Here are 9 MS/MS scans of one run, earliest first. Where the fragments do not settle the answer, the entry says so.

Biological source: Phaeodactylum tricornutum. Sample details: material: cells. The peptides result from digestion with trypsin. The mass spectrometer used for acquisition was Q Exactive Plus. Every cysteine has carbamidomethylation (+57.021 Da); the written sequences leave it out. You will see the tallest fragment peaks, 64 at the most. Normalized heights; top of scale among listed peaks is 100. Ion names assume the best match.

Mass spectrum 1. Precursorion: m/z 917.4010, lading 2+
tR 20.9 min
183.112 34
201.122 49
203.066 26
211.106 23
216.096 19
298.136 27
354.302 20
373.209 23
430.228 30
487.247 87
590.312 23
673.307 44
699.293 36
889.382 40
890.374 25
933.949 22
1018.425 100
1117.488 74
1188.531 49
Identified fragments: {"201.12": "a2", "203.07": "internal-SD", "211.11": "b2-H2O", "216.10": "internal-SQ", "298.14": "b3-H2O", "373.21": "y3", "430.23": "y4", "487.25": "y5", "673.31": "y7", "699.29": "b7-H2O", "889.38": "y9", "1018.43": "y10", "1117.49": "y11", "1188.53": "y12"}
Best candidate: EVSDSQAVESEGEGGPEK
Chance of being right: 90%
Close rivals: none close

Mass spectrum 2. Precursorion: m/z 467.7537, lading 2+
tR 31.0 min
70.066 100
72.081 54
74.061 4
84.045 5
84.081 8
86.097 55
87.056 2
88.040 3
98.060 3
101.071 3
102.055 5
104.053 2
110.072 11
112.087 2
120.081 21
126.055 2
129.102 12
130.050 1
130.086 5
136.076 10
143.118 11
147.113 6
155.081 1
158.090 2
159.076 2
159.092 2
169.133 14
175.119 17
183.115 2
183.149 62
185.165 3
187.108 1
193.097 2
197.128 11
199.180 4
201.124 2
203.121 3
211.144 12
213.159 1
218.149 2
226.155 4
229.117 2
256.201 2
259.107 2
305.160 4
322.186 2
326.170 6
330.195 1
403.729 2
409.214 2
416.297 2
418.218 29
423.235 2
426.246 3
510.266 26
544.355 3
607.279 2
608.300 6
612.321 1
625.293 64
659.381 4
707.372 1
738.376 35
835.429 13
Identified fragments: {"70.07": "imm(P)", "72.08": "imm(V)", "74.06": "imm(T)", "86.10": "imm(L/I)", "88.04": "imm(D)", "112.09": "imm(R-NH3)", "120.08": "imm(F)", "158.09": "y1-NH3", "169.13": "a2", "175.12": "y1", "183.15": "internal-PI-CO", "197.13": "b2", "201.12": "internal-ID-CO", "211.14": "internal-PI", "229.12": "internal-ID", "305.16": "y2-NH3", "322.19": "y2", "326.17": "internal-PID", "409.21": "y7-H2O 2+", "418.22": "y7 2+", "423.24": "y3", "510.27": "y4", "607.28": "y5-H2O", "625.29": "y5", "738.38": "y6", "835.43": "y7"}
Best candidate: VPIDSTFR
Chance of being right: 99%
Close rivals: none close

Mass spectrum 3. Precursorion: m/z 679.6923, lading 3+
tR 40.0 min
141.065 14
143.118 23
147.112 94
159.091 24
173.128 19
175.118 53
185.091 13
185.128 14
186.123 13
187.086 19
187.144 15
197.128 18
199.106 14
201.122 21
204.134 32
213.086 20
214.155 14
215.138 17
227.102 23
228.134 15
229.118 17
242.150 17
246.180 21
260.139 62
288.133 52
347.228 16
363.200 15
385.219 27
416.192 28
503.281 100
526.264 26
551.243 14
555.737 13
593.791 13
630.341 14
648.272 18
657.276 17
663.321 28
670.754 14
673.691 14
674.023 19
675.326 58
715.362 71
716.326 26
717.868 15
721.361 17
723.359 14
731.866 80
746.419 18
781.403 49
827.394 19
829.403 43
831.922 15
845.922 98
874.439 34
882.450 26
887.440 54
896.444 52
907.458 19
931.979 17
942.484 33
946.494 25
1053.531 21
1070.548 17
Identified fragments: {"147.11": "y1", "246.18": "y2", "347.23": "y3", "385.22": "b3", "593.79": "b10 2+", "673.69": "p-H2O 3+", "674.02": "p-H2O 3+ M+1", "675.33": "b11 2+", "716.33": "b6", "723.36": "b12-NH3 2+", "731.87": "b12 2+", "781.40": "b13 2+", "845.92": "b14 2+", "887.44": "b15-H2O 2+", "896.44": "b15 2+", "931.98": "y16-H2O 2+"}
Best candidate: RIDESDRNVTYLVETVK
Chance of being right: 99%
Close rivals: none close
Probable co-eluting peptide: TWQLNPDPTTGK (2+, m/z 679.34): y2 204.13, b2 288.13, b3 416.19, y5 503.28, y7 715.36, y8 829.40, y9 942.48, y10 1070.55

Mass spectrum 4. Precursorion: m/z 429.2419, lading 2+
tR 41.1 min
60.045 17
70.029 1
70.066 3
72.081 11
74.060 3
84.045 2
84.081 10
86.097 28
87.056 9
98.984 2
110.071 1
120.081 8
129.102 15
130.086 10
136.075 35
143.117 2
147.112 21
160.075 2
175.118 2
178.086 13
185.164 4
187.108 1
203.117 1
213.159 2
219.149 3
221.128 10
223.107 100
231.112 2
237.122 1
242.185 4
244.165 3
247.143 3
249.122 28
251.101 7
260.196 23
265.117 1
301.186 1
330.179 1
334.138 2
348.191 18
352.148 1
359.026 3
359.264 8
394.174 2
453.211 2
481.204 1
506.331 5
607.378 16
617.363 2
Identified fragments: {"60.05": "a1", "72.08": "imm(V)", "74.06": "imm(T)", "84.08": "imm(K-NH3)", "86.10": "imm(L/I)", "120.08": "imm(F)", "129.10": "y1-H2O", "130.09": "y1-NH3", "136.08": "imm(Y)", "147.11": "y1", "185.16": "internal-VL-CO", "213.16": "internal-VL", "219.15": "internal-FV-CO", "221.13": "internal-TF-CO", "223.11": "a2", "231.11": "internal-TF-H2O", "237.12": "internal-YT-CO", "242.19": "y2-H2O", "247.14": "internal-FV", "249.12": "internal-TF", "251.10": "b2", "260.20": "y2", "265.12": "internal-YT", "330.18": "internal-TFV-H2O", "334.14": "b3-H2O", "348.19": "internal-TFV", "352.15": "b3", "359.26": "y3", "481.20": "b4-H2O", "506.33": "y4", "607.38": "y5"}
Best candidate: SYTFVLK
Chance of being right: 99%
Close rivals: none close

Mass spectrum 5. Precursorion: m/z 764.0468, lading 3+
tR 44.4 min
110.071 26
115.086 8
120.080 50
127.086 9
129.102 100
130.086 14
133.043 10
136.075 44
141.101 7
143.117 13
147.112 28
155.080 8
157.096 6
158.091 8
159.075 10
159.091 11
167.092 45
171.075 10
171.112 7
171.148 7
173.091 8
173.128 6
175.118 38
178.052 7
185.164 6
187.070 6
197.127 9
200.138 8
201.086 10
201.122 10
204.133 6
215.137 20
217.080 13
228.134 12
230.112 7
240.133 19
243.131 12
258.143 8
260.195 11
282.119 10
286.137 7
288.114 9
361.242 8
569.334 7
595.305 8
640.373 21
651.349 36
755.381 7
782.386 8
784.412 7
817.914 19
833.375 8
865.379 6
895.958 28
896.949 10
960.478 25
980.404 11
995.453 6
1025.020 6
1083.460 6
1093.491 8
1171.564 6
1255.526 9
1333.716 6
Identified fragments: {"158.09": "y1-NH3", "159.09": "imm(W)", "175.12": "y1", "200.14": "y3-NH3 2+", "215.14": "a2", "243.13": "b2", "960.48": "y16 2+"}
Best candidate: IEQNITQESDQWTEATKLR
Chance of being right: 60%
Close rivals: none close

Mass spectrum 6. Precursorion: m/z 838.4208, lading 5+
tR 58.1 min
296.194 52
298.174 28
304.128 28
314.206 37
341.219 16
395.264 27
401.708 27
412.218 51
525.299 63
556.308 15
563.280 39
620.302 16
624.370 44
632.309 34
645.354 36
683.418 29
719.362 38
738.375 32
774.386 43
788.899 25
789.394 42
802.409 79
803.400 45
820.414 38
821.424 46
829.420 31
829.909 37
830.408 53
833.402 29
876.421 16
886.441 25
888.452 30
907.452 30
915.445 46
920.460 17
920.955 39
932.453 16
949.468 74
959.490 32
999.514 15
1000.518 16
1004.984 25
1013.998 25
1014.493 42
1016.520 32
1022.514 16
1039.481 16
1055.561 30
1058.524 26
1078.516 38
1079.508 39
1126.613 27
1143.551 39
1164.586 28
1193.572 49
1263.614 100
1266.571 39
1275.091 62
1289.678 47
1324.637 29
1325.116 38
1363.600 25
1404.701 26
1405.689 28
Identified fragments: {"298.17": "internal-VTP", "304.13": "b3-H2O", "341.22": "internal-LNL", "412.22": "internal-PSLN", "525.30": "internal-PSLNL", "563.28": "b5", "620.30": "b6", "624.37": "internal-PSLNLV", "645.35": "y11 2+", "683.42": "y6", "719.36": "b7", "738.38": "y13 2+", "788.90": "y14 2+", "789.39": "y14 2+ M+1", "802.41": "b8-H2O", "803.40": "b8-NH3", "820.41": "b8", "830.41": "y15-H2O 2+", "920.96": "y16 2+", "949.47": "y17 2+", "999.51": "b10-NH3", "1000.52": "b10-NH3 M+1", "1004.98": "y18-H2O 2+", "1014.00": "y18 2+", "1014.49": "y18 2+ M+1", "1078.52": "y19 2+", "1126.61": "y10", "1193.57": "y21 2+", "1266.57": "y22-NH3 2+", "1275.09": "y22 2+", "1289.68": "y11", "1324.64": "y23 2+", "1404.70": "y12"}
Best candidate: YSAQLGVTPVPSLNLVYTEEEGYTTADYADEKGLHTKK
Chance of being right: 90%
Close rivals: none close

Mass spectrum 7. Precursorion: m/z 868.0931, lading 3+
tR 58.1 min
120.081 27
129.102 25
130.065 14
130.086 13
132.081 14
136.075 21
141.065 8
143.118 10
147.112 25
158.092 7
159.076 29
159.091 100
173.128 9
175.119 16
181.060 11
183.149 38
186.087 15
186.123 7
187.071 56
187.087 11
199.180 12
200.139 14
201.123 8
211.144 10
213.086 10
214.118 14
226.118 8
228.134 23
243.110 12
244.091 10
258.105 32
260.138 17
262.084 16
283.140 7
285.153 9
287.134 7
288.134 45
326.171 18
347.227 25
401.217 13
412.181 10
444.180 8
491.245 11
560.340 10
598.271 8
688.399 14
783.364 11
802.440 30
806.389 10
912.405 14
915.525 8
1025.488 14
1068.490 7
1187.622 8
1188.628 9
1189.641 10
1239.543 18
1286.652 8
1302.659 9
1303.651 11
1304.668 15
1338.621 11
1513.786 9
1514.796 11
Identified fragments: {"129.10": "y1-H2O", "130.09": "y1-NH3", "147.11": "y1", "159.08": "a2", "159.09": "imm(W)", "187.07": "b2", "243.11": "internal-NGA", "258.11": "b3", "285.15": "internal-ANV", "287.13": "internal-TAN", "326.17": "internal-PID", "347.23": "y3", "444.18": "b4", "560.34": "y5", "598.27": "b6-H2O", "688.40": "y7", "802.44": "y8", "915.53": "y9", "1187.62": "y12", "1188.63": "y12 M+1", "1189.64": "y12 M+2", "1302.66": "y13", "1303.65": "y13 M+1"}
Best candidate: DAAWTANVNM[Oxidation]PIDGTNINGANVSIK
Chance of being right: 90%
Close rivals: none close

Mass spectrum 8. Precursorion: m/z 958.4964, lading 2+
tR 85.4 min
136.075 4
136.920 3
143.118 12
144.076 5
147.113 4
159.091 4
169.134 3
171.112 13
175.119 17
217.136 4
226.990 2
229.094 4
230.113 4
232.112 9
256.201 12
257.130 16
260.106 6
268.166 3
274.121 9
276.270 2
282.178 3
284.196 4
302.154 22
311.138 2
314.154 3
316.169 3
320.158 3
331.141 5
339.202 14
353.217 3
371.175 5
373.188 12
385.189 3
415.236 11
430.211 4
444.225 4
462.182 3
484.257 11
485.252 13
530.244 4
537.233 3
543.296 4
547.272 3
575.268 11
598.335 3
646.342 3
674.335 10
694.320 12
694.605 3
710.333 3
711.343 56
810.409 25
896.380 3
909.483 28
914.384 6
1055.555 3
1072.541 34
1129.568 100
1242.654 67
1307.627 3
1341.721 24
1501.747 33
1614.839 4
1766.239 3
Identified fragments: {"136.08": "imm(Y)", "143.12": "a2", "171.11": "b2", "175.12": "y1", "232.11": "internal-CV-CO", "260.11": "internal-CV", "274.12": "internal-LC", "302.15": "b3", "311.14": "internal-FY", "316.17": "internal-AML", "320.16": "internal-GYV", "373.19": "internal-LCV", "415.24": "b4", "430.21": "internal-CVIG", "485.25": "y3", "537.23": "internal-PEFY", "547.27": "a5", "575.27": "b5", "646.34": "a6", "674.34": "b6", "694.32": "y5-NH3", "711.34": "y5", "810.41": "y6", "909.48": "y7", "1072.54": "y8", "1129.57": "y9", "1242.65": "y10", "1341.72": "y11", "1501.75": "y12", "1614.84": "y13"}
Best candidate: VAMLCVIGYVVPEFYR
Chance of being right: 99%
Close rivals: none close

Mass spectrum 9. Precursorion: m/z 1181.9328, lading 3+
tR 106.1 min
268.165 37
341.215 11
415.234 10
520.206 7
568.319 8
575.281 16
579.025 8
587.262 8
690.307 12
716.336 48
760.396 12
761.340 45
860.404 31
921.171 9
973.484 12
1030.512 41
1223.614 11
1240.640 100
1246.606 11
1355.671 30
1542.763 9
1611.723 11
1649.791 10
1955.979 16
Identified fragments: {"268.17": "internal-PLG", "341.22": "b4", "415.23": "internal-PLGF", "575.28": "y5", "690.31": "y6", "716.34": "internal-PLGFWD", "760.40": "b8", "761.34": "y7", "860.40": "y8", "973.48": "y9", "1030.51": "y10", "1223.61": "y12-NH3", "1240.64": "y12", "1246.61": "b12", "1355.67": "y13", "1542.76": "y29-H2O 2+", "1955.98": "y18"}
Best candidate: AAVVTGNFEEDIGATLPLGFWDPLGLVADGNQEK
Chance of being right: 90%
Close rivals: none close